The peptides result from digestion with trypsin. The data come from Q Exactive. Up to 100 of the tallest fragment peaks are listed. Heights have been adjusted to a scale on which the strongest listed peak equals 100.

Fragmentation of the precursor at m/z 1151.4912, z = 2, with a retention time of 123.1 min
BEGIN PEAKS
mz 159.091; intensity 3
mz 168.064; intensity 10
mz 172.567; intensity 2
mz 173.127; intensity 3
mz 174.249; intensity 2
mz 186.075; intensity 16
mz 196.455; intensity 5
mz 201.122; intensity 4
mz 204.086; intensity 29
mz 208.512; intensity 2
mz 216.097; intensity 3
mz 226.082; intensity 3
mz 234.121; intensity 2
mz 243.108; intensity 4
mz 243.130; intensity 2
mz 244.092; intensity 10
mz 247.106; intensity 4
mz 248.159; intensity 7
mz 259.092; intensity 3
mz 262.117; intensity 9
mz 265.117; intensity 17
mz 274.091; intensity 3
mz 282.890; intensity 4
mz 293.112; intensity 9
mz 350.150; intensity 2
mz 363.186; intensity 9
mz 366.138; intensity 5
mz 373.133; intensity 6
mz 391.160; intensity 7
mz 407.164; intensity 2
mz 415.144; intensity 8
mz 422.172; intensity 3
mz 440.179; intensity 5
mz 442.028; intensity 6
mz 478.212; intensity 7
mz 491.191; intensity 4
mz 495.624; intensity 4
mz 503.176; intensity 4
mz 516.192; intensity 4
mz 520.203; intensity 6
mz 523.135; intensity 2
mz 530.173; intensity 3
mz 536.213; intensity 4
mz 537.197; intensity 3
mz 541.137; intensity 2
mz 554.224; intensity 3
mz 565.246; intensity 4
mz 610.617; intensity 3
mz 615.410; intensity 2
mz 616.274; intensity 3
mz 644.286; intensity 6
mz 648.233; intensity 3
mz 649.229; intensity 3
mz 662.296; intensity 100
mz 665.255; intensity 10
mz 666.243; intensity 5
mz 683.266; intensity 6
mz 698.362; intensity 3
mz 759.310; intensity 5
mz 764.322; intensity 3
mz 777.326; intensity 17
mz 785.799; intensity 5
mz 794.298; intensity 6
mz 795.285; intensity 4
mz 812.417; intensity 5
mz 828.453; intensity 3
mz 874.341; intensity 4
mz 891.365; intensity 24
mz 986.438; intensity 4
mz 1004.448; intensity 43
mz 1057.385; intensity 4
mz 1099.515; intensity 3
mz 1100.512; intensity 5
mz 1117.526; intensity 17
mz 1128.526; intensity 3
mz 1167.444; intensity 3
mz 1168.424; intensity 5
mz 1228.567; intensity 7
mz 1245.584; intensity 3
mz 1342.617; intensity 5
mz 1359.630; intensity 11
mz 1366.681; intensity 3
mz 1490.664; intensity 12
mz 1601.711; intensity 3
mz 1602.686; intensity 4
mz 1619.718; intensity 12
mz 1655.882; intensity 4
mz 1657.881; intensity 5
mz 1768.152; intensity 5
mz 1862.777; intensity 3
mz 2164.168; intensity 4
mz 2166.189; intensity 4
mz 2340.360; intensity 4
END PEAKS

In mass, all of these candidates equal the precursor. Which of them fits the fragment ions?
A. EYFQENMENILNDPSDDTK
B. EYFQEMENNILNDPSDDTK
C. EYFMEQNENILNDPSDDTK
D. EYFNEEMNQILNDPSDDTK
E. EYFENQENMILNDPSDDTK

Result: D, EYFNEEMNQILNDPSDDTK.

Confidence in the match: confident
Labelled peaks: 662.30 (y6), 1004.45 (y9), 891.37 (y8), 265.12 (a2), 1117.53 (y10), 777.33 (y7), 1619.72 (y14), 1490.66 (y13), 1359.63 (y12), 244.09 (int NE), 665.26 (b5-H2O), 363.19 (y3), 293.11 (b2), 262.12 (int FN), 415.14 (int DPSD), 1228.57 (y11-NH3), 391.16 (int FNE), 248.16 (y2), 478.21 (y4), 373.13 (int NEE), 644.29 (y6-H2O), 683.27 (b5), 794.30 (b6-H2O), 520.20 (int FNEE), 666.24 (b5-NH3), 759.31 (y7-H2O), 1100.51 (y10-NH3), 1342.62 (y12-NH3), 1168.42 (b9-NH3), 440.18 (b3), 536.21 (b4-H2O), 565.25 (y5), 243.11 (int NQ), 1602.69 (y14-NH3), 516.19 (int PSDDT), 795.29 (b6-NH3), 986.44 (y9-H2O), 1057.39 (b8), 874.34 (y8-NH3), 1862.78 (y16), 422.17 (b3-H2O), 1099.52 (y10-H2O), 1167.44 (b9-H2O), 259.09 (int EE), 537.20 (b4-NH3), 1245.58 (y11), 554.22 (b4), 1601.71 (y14-H2O), 226.08 (int NE-H2O), 216.10 (int NE-CO), 234.12 (int FN-CO)